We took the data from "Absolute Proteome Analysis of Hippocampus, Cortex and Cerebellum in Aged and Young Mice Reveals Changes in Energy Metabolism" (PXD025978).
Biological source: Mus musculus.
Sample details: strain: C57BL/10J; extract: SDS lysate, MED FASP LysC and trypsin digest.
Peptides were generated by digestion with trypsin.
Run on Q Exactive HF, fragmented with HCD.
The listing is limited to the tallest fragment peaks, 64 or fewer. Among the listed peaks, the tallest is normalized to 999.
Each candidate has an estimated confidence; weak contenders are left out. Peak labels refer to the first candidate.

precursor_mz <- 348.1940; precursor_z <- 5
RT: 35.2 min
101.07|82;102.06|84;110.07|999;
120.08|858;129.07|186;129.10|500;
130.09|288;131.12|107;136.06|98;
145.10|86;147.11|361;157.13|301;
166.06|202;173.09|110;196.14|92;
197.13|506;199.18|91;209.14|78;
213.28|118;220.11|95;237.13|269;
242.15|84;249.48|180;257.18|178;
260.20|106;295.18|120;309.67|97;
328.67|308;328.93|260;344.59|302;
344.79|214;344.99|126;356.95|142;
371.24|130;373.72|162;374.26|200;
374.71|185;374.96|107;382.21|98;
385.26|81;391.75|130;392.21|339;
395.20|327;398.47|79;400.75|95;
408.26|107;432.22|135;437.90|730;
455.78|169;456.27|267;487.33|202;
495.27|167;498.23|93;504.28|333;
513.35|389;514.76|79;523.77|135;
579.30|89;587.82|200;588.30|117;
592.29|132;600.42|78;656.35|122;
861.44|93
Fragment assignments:
ion	m/z
y1 +K	147.11
y6^2	373.72
y6^3	249.48
y10^2	587.82
y10^3	392.21
y11^2 +H	656.35
y11^3	437.90
b2 +QI	242.15
b7^2	382.21
y1-18	129.10
y1-17	130.09
y3-18^2	173.09
y10-17^2	579.30
b3-18	295.18
b4-18	408.26
a1	101.07
precursor-18^5	344.59
precursor-17^5	344.79
Imm-E	102.06
Imm-H	110.07
precursor-17^5+i	344.99
Top hit: QIALHAELDRRASEK
Confidence: highly likely
Modified residues: none
Chemical formula: C73H125N25O24
Calculated mass: 1735.9329 Da
Error: +0.4 ppm
Protein: DCC-interacting protein 13-alpha (Appl1, Q8K3H0)
Location: 623-637
Observed mass: 1735.934 Da
Residues whose order the peaks leave open: Q1-I2, A3-L4, A6-E7, L8-D9, R10-E14